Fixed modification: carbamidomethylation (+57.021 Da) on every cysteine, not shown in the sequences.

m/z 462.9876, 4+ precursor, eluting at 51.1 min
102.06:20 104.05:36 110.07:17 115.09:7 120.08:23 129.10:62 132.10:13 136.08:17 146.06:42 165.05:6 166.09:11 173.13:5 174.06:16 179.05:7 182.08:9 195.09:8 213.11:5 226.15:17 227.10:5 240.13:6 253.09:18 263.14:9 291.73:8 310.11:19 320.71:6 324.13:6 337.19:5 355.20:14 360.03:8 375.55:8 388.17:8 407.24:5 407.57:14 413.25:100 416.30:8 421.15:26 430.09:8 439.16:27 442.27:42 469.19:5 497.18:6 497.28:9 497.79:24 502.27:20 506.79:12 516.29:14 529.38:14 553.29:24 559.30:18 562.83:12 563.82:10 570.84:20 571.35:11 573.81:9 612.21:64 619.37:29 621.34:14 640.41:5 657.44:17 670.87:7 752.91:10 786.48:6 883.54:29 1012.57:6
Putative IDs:
#1 (+42.01)-MEGHDPKEPEQLRKL: 0.99
Elemental formula: C79H129N23O26S
Theoretical neutral mass: 1847.9200 Da
Share of listed intensity explained: 65%
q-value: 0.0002
From protein: Isoform 2 of Heterogeneous nuclear ribonucleoprotein A3 (HNRNPA3, P51991-2)
Position in protein: 1-15
Taxon: Homo sapiens
Order taken from the database: R13-K14
Interpreted peaks: 413.25 y10(3+), 612.21 b5, 146.06 a1, 442.27 y7(2+), 104.05 imm M, 883.54 y7, 619.37 y10(2+), 439.16 internal EGHD, 497.79 y8-H2O(2+), 102.06 imm E, 570.84 y9(2+), 310.11 internal GHD, 559.30 y14(3+), 253.09 internal HD, 110.07 imm H, 657.44 y5, 226.15 internal PK, 174.06 b1, 516.29 y13(3+), 529.38 y4, 355.20 internal PKE, 132.10 y1, 506.79 y8(2+), 497.28 y12(3+), 416.30 y3, 195.09 internal GH, 786.48 y6, 497.18 b4, 320.71 y5-NH3(2+), 324.13 internal EGH, 469.19 a4, 227.10 internal EP, 337.19 internal PKE-H2O, 640.41 y5-NH3

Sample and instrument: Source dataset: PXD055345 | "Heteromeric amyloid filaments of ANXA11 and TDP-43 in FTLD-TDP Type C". Sample source (organism): Homo sapiens. Sample conditions: material: prefrontal cortex, sarkosyl-insoluble filament extract; clinical group: FTLD-TDP type C; extract: sarkosyl-insoluble, chymotrypsin digest; fraction: 2. Digest: chymotrypsin. Data were collected with HCD fragmentation on Q Exactive Plus.